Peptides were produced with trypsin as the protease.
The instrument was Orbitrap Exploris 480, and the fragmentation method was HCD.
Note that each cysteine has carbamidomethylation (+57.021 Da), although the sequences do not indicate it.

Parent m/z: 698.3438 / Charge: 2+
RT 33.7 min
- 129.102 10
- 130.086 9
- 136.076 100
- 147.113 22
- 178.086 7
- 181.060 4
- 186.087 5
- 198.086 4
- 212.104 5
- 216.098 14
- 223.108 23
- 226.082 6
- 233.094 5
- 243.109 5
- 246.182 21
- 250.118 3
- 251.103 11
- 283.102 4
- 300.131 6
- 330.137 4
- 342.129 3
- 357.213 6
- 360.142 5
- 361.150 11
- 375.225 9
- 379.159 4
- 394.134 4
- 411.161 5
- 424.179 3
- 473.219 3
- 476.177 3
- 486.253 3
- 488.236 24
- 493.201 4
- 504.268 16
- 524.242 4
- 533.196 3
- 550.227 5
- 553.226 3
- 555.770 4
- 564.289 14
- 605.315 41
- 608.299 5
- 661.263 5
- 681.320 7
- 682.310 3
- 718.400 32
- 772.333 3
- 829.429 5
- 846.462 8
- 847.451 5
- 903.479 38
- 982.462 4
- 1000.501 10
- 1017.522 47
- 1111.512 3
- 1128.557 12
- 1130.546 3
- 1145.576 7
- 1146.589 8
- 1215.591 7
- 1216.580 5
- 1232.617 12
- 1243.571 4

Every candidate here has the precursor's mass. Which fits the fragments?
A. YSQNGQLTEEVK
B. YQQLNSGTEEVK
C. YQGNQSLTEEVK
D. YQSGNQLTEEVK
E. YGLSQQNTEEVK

A, which is YSQNGQLTEEVK.

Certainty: 0.99
Assignments:
m/z 129.10: y1-18
m/z 130.09: y1-17
m/z 136.08: imm(Y)
m/z 147.11: y1
m/z 186.09: internal GQ
m/z 198.09: internal SQ-18
m/z 216.10: internal SQ
m/z 223.11: a2
m/z 233.09: b2-18
m/z 243.11: internal QN
m/z 246.18: y2
m/z 251.10: b2
m/z 300.13: internal QNG
m/z 342.13: internal TEE-18
m/z 357.21: y3-18
m/z 360.14: internal TEE
m/z 361.15: b3-18
m/z 375.23: y3
m/z 379.16: b3
m/z 476.18: b4-17
m/z 486.25: y4-18
m/z 493.20: b4
m/z 504.27: y4
m/z 533.20: b5-17
m/z 550.23: b5
m/z 564.29: y10-18^2+
m/z 605.32: y5
m/z 608.30: y11-17^2+
m/z 661.26: b6-17
m/z 718.40: y6
m/z 829.43: y7-17
m/z 846.46: y7
m/z 903.48: y8
m/z 1000.50: y9-17
m/z 1017.52: y9
m/z 1128.56: y10-17
m/z 1145.58: y10
m/z 1146.59: y10 isotope
m/z 1215.59: y11-17
m/z 1232.62: y11